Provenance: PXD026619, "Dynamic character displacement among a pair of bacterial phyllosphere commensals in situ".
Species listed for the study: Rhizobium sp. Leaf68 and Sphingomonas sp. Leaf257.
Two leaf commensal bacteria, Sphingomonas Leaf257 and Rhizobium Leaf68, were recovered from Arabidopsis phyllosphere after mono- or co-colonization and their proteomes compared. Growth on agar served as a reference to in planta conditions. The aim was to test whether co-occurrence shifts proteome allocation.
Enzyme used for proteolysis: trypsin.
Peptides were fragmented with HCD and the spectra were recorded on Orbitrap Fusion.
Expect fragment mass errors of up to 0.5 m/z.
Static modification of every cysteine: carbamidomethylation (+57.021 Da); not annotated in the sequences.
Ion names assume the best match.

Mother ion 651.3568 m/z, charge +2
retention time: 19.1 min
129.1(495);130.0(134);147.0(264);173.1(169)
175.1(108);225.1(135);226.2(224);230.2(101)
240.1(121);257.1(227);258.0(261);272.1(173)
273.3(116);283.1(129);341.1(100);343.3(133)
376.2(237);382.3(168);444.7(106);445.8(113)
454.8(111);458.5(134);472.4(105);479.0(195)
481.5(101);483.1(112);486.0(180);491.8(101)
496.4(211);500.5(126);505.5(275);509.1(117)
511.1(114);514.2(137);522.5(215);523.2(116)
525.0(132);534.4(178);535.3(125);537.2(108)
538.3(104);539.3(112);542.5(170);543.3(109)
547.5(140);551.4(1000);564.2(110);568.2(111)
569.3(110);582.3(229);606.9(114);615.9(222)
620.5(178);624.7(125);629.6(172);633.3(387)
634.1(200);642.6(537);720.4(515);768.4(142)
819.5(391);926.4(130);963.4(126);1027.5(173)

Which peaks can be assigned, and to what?
y1 at 147.0; y3 at 376.2; y5 at 534.4; y6 at 633.3; y7 at 720.4; y8 at 819.5; y11^2+ at 551.4; y12^2+ at 615.9; b3 at 258.0; b5 at 483.1; b6 at 582.3; b8 at 768.4; b10 at 926.4; b11 at 1027.5; y1-H2O at 129.1; y2-H2O at 257.1; b3-H2O at 240.1; b6-H2O at 564.2; a2 at 173.1; a3 at 230.2; precursor-H2O^2+ at 642.6

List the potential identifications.
AEGPKVSVGTTQK, 99%